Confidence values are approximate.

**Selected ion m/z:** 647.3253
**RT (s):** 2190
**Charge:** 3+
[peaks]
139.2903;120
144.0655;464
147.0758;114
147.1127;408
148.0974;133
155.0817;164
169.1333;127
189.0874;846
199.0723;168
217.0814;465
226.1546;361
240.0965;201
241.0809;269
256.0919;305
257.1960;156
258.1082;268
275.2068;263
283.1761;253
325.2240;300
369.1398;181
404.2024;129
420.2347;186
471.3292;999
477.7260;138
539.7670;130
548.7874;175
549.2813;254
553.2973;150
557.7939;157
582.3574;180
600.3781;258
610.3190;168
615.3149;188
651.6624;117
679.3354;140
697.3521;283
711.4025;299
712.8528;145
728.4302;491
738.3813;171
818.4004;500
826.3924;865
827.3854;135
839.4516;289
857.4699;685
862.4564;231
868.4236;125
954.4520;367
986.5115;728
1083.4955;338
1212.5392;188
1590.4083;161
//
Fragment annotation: 147.11 is y1 +K | 275.21 is y2 +K | 471.33 is y4 +PV | 600.38 is y5 +E | 728.43 is y6 +Q | 857.47 is y7 +E | 986.51 is y8 +E | 557.79 is y9^2 +Q | 862.46 is y15^2 | 217.08 is b2 +DT | 697.35 is b7 | 826.39 is b8 +E | 954.45 is b9 +Q | 477.73 is b9^2 | 1083.50 is b10 +E | 1212.54 is b11 +E | 257.20 is y2-18 | 582.36 is y5-18 | 711.40 is y6-17 | 839.45 is y7-18 | 420.23 is y7-18^2 | 548.79 is y9-18^2 | 549.28 is y9-17^2 | 712.85 is y12-17^2 | 199.07 is b2-18 | 256.09 is b3-18 | 679.34 is b7-18 | 189.09 is a2 | 155.08 is internal GP | 226.15 is internal PK | 240.10 is internal EQ-18 | 258.11 is internal EQ | 283.18 is internal GPK | 325.22 is internal PVK | 553.30 is internal PKPTE
Rank 1: DTGPKPTEQEEQEPVKK, probability 0.99
Modifications: none; Chemical formula: C82H134N22O32; Backbone bonds with an ion: 10 of 16; Neutral mass: 1938.954 Da; Residues whose order the peaks leave open: D1-T2, G3-T7, P14-V15

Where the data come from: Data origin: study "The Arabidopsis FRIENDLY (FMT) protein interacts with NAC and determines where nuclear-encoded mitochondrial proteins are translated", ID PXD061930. The sample was obtained from Arabidopsis thaliana. Conditions of this sample: material: seedlings; time: 8 days growth, 6 h biotin labelling; medium: liquid medium; extract: streptavidin-purified biotinylated proteins, on-bead trypsin digest. Digest: trypsin. Instrument of acquisition: Q Exactive Plus.